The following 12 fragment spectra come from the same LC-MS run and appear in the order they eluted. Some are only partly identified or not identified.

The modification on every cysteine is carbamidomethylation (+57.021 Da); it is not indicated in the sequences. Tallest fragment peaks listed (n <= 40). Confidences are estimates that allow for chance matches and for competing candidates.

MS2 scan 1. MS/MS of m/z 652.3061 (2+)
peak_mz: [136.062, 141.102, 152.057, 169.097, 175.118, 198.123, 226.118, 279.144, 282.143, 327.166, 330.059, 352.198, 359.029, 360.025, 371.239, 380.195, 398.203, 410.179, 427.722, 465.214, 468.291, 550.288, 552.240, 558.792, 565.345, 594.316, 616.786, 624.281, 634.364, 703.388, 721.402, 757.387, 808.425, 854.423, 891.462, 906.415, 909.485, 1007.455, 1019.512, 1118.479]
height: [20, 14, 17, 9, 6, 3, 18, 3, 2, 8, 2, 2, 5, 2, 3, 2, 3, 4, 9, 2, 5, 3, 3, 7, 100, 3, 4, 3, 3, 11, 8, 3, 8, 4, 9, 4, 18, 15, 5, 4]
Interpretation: APQTSSS[Phospho]PPPVR [85%]; alternatively APQTSS[Phospho]SPPPVR [10%]
Localization is not certain.
Elemental formula: C52H87N16O21P
Error: +0.5 ppm
Backbone bonds with an ion: 8 of 11
Protein: Serine/arginine repetitive matrix protein 1 (SRRM1, Q8IYB3)
Residues: 690-701
Residues whose order the peaks leave open: S5-S7, P10-V11
What each peak is (best match): 141.102 (a2), 169.097 (b2), 175.118 (y1), 198.123 (PQ-CO internal), 226.118 (PQ internal), 279.144 (b3-H2O), 327.166 (PQT internal), 371.239 (y3), 380.195 (b4-H2O), 398.203 (b4), 468.291 (y4), 565.345 (y5), 616.786 (y11++), 634.364 (y6-H3PO4), 721.402 (y7-H3PO4), 808.425 (y8-H3PO4), 906.415 (y8), 909.485 (y9-H3PO4), 1007.455 (y9), 1118.479 (y10-NH3)

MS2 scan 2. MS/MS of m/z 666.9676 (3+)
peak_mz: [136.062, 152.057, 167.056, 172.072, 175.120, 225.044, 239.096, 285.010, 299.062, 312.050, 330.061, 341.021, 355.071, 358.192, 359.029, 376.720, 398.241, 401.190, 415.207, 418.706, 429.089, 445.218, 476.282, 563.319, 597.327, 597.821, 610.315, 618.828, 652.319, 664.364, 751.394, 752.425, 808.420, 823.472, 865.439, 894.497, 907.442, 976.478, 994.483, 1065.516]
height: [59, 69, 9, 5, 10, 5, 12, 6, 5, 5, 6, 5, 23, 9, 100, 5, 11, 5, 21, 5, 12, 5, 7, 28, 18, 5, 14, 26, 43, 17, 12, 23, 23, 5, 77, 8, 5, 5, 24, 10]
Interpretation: GNSRPGT[Phospho]PSAEGGSTSSTLR [95%]
Elemental formula: C75H128N27O35P
Error: +0.3 ppm
Backbone bonds with an ion: 11 of 19
Protein: General transcription factor IIF subunit 1 (GTF2F1, P35269)
Residues: 383-402
Residues whose order the peaks leave open: G1-N2, S3-R4, P5-S9, S17-L19
What each peak is: 172.072 (b2), 175.120 (y1), 415.207 (b4), 418.706 (b9-H3PO4++), 476.282 (y4), 563.319 (y5), 652.319 (b7-H3PO4), 664.364 (y6), 751.394 (y7), 808.420 (y8), 865.439 (y9), 907.442 (b10-H3PO4), 976.478 (y10-H2O), 994.483 (y10), 1065.516 (y11)

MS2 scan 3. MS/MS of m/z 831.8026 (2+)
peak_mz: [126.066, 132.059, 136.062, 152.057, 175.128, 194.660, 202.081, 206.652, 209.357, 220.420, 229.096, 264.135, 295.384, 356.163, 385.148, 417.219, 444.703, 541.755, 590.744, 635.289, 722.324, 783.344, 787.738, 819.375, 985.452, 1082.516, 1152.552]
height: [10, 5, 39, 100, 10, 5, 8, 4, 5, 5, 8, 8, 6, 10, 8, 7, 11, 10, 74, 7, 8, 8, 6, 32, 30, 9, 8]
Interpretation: NSNS[Phospho]PPS[Phospho]PSSMNQR [95%]
Elemental formula: C58H97N21O30P2S
Error: +0.0 ppm
Backbone bonds with an ion: 6 of 13
Protein: Interferon regulatory factor 2-binding protein 2 (IRF2BP2, Q7Z5L9)
Residues: 454-467
Residues whose order the peaks leave open: N1-S2, N3-S4, P5-S7, S10-M11, N12-R14
What each peak is: 202.081 (b2), 385.148 (b4-H3PO4), 417.219 (y3), 444.703 (y8-H3PO4++), 541.755 (y10-H3PO4++), 590.744 (y10++), 635.289 (y5), 722.324 (y6), 819.375 (y7), 985.452 (y9-H3PO4)

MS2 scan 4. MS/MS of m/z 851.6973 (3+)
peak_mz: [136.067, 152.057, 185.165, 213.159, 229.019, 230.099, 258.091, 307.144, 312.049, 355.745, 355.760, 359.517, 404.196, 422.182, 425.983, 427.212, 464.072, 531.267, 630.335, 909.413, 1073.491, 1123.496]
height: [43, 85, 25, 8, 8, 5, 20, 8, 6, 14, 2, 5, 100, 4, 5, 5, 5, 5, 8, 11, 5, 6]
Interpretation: VLCTRPSGNS[Phospho]AEEYYENVPCK [35%]; alternatively VLCTRPS[Phospho]GNSAEEYYENVPCK [35%]; alternatively VLCTRPSGNSAEEY[Phospho]YENVPCK [10%]; alternatively VLCT[Phospho]RPSGNSAEEYYENVPCK [5%]
Localization is not certain.
Protein: Germinal center-associated signaling and motility protein (GCSAM, Q8N6F7)
Residues: 93-113
What each peak is (best match): 185.165 (a2), 213.159 (b2), 258.091 (PC internal), 307.144 (y2), 404.196 (y3), 531.267 (LCTR internal), 630.335 (b5), 909.413 (y7)

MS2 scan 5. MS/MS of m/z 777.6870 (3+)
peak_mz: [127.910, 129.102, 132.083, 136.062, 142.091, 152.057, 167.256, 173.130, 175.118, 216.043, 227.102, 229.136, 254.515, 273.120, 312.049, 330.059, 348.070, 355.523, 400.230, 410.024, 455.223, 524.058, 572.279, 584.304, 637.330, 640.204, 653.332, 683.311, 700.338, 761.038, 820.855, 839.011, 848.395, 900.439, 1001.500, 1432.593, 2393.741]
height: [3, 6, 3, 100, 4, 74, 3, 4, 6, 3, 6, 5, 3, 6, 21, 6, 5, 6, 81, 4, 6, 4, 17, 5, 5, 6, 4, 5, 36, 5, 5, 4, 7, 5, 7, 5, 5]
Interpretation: SGQSLTVPESTY[Phospho]TSIQGDPQR [55%]; alternatively SGQSLTVPEST[Phospho]YTSIQGDPQR [10%]; alternatively SGQSLT[Phospho]VPESTYTSIQGDPQR [5%]; alternatively SGQS[Phospho]LTVPESTYTSIQGDPQR [5%]; alternatively anything else [25%]
Localization is not certain.
What each peak is (best match): 175.118 (y1), 216.043 (immonium Y(ph)), 273.120 (b3), 400.230 (y3), 455.223 (b5-H2O), 572.279 (y5), 683.311 (y6-NH3), 700.338 (y6), 820.855 (y14-H2O++), 900.439 (y8), 1001.500 (y9), 1432.593 (y12)

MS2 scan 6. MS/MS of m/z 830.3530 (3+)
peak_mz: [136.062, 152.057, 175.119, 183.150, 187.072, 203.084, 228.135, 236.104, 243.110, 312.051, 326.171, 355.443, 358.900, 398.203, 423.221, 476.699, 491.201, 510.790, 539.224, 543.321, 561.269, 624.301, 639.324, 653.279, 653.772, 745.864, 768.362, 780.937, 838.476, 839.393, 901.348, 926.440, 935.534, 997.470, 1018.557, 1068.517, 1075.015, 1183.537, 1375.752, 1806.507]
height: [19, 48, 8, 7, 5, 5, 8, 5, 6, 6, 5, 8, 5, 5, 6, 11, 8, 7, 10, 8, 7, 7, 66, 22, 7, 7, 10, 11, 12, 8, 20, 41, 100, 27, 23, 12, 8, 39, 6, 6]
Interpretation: TATCHSSSS[Phospho]PPIDAASAEPYGFR [35%]; alternatively T[Phospho]ATCHSSSSPPIDAASAEPYGFR [15%]; alternatively TATCHS[Phospho]SSSPPIDAASAEPYGFR [10%]; alternatively TATCHSSS[Phospho]SPPIDAASAEPYGFR [10%]; alternatively anything else [30%]
Localization is not certain.
What each peak is (best match): 175.119 (y1), 326.171 (PID internal), 423.221 (PPID internal), 639.324 (y5), 653.772 (b12++), 745.864 (y14++), 768.362 (y6), 839.393 (y7), 901.348 (b9-H3PO4), 926.440 (y8), 997.470 (y9), 1068.517 (y10), 1183.537 (y11)

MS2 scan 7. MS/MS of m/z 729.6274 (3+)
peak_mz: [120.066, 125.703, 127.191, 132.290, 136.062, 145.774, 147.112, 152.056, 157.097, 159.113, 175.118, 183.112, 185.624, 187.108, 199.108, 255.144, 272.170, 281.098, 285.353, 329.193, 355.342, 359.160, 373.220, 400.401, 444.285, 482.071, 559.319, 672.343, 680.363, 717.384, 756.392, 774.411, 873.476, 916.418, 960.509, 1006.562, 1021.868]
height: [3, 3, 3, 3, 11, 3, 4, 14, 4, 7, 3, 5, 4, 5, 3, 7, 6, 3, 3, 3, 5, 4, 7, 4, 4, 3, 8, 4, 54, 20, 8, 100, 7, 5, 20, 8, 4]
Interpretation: TS[Phospho]STCSNES[Phospho]LSVGGTSVTPR [15%]; alternatively TS[Phospho]STCS[Phospho]NESLSVGGTSVTPR [10%]; alternatively TSS[Phospho]TCSNES[Phospho]LSVGGTSVTPR [10%]; alternatively TSSTCS[Phospho]NES[Phospho]LSVGGTSVTPR [10%]; alternatively anything else [55%]
Localization is not certain.
What each peak is (best match): 157.097 (VG internal), 159.113 (SV-CO internal), 175.118 (y1), 187.108 (SV internal), 199.108 (TP internal), 255.144 (y2-NH3), 272.170 (y2), 359.160 (b4-H3PO4), 373.220 (y3), 559.319 (y5), 717.384 (y7), 756.392 (y8-H2O), 774.411 (y8), 873.476 (y9), 960.509 (y10)

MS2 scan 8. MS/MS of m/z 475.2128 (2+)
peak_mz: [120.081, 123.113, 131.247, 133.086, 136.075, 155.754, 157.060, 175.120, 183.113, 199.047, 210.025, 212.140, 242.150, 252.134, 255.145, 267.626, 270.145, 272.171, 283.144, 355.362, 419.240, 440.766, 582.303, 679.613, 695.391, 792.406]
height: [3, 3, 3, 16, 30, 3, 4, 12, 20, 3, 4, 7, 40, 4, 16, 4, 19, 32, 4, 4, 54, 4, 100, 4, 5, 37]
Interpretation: SS[Phospho]LYFPR [55%]; alternatively S[Phospho]SLYFPR [45%]
Localization is not certain.
Protein: F-BAR and double SH3 domains protein 2 (FCHSD2, O94868)
Residues: 674-680
What each peak is (best match): 120.081 (immonium F), 136.075 (immonium Y), 157.060 (b2-H3PO4), 175.120 (y1), 255.145 (y2-NH3), 270.145 (b3-H3PO4), 272.171 (y2), 283.144 (y4-NH3++), 419.240 (y3), 582.303 (y4), 695.391 (y5)

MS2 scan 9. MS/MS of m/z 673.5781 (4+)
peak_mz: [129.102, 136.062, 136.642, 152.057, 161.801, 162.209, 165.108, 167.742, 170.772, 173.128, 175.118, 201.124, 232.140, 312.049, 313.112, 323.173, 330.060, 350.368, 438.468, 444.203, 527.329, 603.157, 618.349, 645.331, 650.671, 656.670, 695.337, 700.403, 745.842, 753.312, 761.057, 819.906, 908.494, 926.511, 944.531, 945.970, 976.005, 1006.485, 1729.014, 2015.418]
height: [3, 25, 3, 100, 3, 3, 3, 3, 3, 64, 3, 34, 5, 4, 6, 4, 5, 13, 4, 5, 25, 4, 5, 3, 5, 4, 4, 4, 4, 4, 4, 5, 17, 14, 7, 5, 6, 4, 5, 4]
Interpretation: SLLGDSAPTLHLNKGT[Phospho]PSQS[Phospho]PVVGR [65%]; alternatively SLLGDSAPTLHLNKGT[Phospho]PS[Phospho]QSPVVGR [10%]; alternatively SLLGDS[Phospho]APTLHLNKGTPSQS[Phospho]PVVGR [5%]; alternatively anything else [20%]
Localization is not certain.
Protein: Arf-GAP domain and FG repeat-containing protein 1 (AGFG1, P52594)
Residues: 162-186
What each peak is (best match): 173.128 (a2), 175.118 (y1), 201.124 (b2), 232.140 (y2), 527.329 (y5), 819.906 (y15-H3PO4++), 908.494 (y9-H3PO4)

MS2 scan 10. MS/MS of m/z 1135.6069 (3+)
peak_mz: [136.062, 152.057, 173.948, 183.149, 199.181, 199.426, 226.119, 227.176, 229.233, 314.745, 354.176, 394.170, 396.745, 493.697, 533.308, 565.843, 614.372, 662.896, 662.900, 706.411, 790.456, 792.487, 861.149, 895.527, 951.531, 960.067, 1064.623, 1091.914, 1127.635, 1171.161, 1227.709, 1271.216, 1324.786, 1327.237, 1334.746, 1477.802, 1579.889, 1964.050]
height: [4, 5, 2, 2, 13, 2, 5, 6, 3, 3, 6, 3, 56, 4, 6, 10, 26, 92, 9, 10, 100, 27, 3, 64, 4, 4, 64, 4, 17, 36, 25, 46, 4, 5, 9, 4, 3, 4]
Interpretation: ILEGPQQSLSGS[Phospho]PLQPIPASPPPQIPPGLRPR [85%]; alternatively anything else [15%]
Elemental formula: C150H247N42O46P
Error: -0.8 ppm
Backbone bonds with an ion: 9 of 31
Protein: DNA-directed RNA polymerase I subunit RPA34 (POLR1G, O15446)
Residues: 117-148
Residues whose order the peaks leave open: E3-S12, P13-Q15, P16-I17, P18-A19, P23-I25, P26-R32
What each peak is: 199.181 (a2), 226.119 (PQ internal), 227.176 (b2), 354.176 (PQQ internal), 396.745 (y7++), 533.308 (PPPQI internal), 565.843 (y10++), 614.372 (y11++), 662.896 (y12++), 706.411 (y13++), 790.456 (y15++), 792.487 (y7), 895.527 (y17++), 1064.623 (y20++), 1127.635 (y22-H3PO4++), 1171.161 (y23-H3PO4++), 1271.216 (y25-H3PO4++), 1324.786 (y12)

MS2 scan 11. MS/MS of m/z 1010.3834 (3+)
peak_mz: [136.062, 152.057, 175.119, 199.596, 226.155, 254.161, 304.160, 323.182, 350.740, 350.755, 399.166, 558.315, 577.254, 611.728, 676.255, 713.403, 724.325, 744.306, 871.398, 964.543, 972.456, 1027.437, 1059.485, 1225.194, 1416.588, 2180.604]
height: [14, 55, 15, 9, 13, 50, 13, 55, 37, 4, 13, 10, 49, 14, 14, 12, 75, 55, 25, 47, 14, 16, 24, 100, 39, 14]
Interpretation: RPS[Phospho]PPEPWDEEDGAS[Phospho]CSTFFGSEER [90%]; alternatively RPS[Phospho]PPEPWDEEDGASCS[Phospho]TFFGSEER [5%]
Localization is not certain.
Elemental formula: C122H175N33O52P2S
Error: +0.8 ppm
Backbone bonds with an ion: 10 of 24
Protein: PHD and RING finger domain-containing protein 1 (PHRF1, Q9P1Y6)
Residues: 934-958
Residues whose order the peaks leave open: R1-P2, S3-E6, P7-W8, D9-C16, G21-E23
What each peak is (best match): 175.119 (y1), 254.161 (b2), 304.160 (y2), 323.182 (b3-H3PO4), 399.166 (PWD internal), 577.254 (y5), 724.325 (y6), 744.306 (b6), 871.398 (y7), 972.456 (y8), 1027.437 (b8), 1059.485 (y9), 1416.588 (y13-H3PO4)

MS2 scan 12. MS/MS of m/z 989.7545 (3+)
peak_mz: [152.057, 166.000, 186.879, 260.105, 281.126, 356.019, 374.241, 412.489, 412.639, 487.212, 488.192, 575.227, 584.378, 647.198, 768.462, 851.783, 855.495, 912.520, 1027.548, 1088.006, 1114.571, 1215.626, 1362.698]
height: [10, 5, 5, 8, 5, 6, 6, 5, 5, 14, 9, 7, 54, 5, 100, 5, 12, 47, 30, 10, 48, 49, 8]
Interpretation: MQNNSS[Phospho]PSIS[Phospho]PNTSFTSDGSPSPLGGIK [45%]; alternatively MQNNSSPS[Phospho]IS[Phospho]PNTSFTSDGSPSPLGGIK [15%]; alternatively MQNNSS[Phospho]PS[Phospho]ISPNTSFTSDGSPSPLGGIK [5%]; alternatively anything else [35%]
Localization is not certain.
What each peak is (best match): 260.105 (b2), 374.241 (y4), 488.192 (b4), 575.227 (b5), 584.378 (y6), 768.462 (y8), 855.495 (y9), 912.520 (y10), 1027.548 (y11), 1114.571 (y12), 1215.626 (y13), 1362.698 (y14)

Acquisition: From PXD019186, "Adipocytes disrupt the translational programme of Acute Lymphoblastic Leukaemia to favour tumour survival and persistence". Origin (species): Homo sapiens. The sample: strain: Nalm-6; material: leukaemia cells isolated from co-culture; health: acute lymphoblastic leukaemia; medium: RPMI 1640 with 10% FBS; extract: phosphopeptides (TiO2 enrichment). Digested with trypsin. Spectra were acquired on Q Exactive.